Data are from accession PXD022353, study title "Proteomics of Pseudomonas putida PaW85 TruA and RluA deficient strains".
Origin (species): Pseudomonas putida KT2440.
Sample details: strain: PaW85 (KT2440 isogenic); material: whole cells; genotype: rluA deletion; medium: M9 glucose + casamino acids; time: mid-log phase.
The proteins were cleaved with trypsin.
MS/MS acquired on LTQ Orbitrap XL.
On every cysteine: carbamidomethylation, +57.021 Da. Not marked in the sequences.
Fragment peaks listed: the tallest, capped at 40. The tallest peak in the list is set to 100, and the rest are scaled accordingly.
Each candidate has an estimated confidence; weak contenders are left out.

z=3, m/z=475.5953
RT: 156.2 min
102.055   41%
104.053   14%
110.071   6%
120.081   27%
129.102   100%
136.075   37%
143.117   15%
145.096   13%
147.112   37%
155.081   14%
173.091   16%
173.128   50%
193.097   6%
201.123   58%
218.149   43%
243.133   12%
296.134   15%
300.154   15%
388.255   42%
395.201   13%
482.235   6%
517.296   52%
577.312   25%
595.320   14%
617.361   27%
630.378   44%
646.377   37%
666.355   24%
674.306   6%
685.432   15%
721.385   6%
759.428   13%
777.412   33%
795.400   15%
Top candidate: SAHVSLAELEGLAK - 99%
PTMs: none
Calculated monoisotopic mass: 1423.7671 Da
Error: -2.1 ppm
Backbone bonds with an ion: 10 of 13
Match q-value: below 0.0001
Source protein: Indole-3-glycerol phosphate synthase (trpC, Q88QR6)
Location: 22-35
Precursor neutral mass: 1423.764 Da
Order not shown by the fragments: S1-H3, G11-L12
Explained peaks:
mz,ion
102.055,imm. E
110.071,imm. H
129.102,y1-H2O
147.112,y1
201.123,y2-NH3
218.149,y2
243.133,internal EL
296.134,b3
300.154,internal LEG
388.255,y4
395.201,b4
482.235,b5
517.296,y5
577.312,b6-H2O
595.320,b6
630.378,y6
666.355,b7
759.428,y7
795.400,b8